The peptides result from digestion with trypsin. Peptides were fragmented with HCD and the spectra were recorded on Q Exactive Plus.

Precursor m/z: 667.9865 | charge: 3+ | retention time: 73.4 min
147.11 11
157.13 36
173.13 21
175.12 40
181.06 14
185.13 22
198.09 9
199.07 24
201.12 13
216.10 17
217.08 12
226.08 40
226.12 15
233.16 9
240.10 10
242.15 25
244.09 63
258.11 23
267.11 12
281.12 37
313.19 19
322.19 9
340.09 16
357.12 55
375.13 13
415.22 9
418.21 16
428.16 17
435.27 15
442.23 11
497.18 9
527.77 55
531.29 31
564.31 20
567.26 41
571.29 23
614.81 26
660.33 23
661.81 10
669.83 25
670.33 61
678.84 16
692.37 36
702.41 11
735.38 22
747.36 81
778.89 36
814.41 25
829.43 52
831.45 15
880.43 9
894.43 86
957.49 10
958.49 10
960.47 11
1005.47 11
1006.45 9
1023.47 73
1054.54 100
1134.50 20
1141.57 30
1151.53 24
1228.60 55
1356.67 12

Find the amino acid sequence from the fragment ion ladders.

At charge 3+, a precursor m/z of 667.9865 gives a neutral mass of 2000.938 Da.

The y ladder begins at 19.018 (water plus a proton) and is read from the C-terminus:
y1 175.12: +156.10 = R
y2 322.19: +147.07 = F
y3 435.27: +113.08 = L/I
y4 564.31: +129.04 = E
y5 692.37: +128.06 = Q
y6 829.43: +137.06 = H
y7 957.49: +128.06 = Q
y8 1054.54: +97.05 = P
y9 1141.57: +87.03 = S
y10 1228.60: +87.03 = S
y11 1356.67: +128.07 = Q
Going from the last y ion to the whole peptide (MH+): 645.27 = a gap of unknown composition

b series read N-terminus first; origin at a proton (1.007):
b2 244.09: +243.08 = a mass that would fit D + Q, or E + N, or G + W
b3 375.13: +131.04 = M

From b 375.13, y 1356.67 and the neutral mass: 271.15 = a gap of unknown composition

From these steps alone: [gap 243.08]M[gap 271.15]QSSPQHQELFR. L = Leu or Ile.

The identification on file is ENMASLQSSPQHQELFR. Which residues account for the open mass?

The gap of 243.08 is EN, calculated 243.086.
The gap of 271.15 is ASL, calculated 271.153.
The peptide's calculated mass is 2000.937 Da.

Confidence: near certain, 99%
Peak identities: {"173.13": "internal-SL-CO", "175.12": "y1", "201.12": "internal-SL", "216.10": "a2", "226.08": "b2-H2O", "226.12": "internal-PQ", "240.10": "internal-QE-H2O", "242.15": "internal-LQ", "244.09": "b2", "258.11": "internal-QE", "322.19": "y2", "357.12": "b3-H2O", "375.13": "b3", "415.22": "y6²⁺", "428.16": "b4-H2O", "435.27": "y3", "527.77": "y8²⁺", "564.31": "y4", "571.29": "y9²⁺", "614.81": "y10²⁺", "669.83": "y11-H2O²⁺", "670.33": "y11-NH3²⁺", "678.84": "y11²⁺", "692.37": "y5", "735.38": "y12²⁺", "778.89": "y13²⁺", "814.41": "y14²⁺", "829.43": "y6", "957.49": "y7", "958.49": "y7 iso1", "1054.54": "y8", "1141.57": "y9", "1228.60": "y10", "1356.67": "y11"}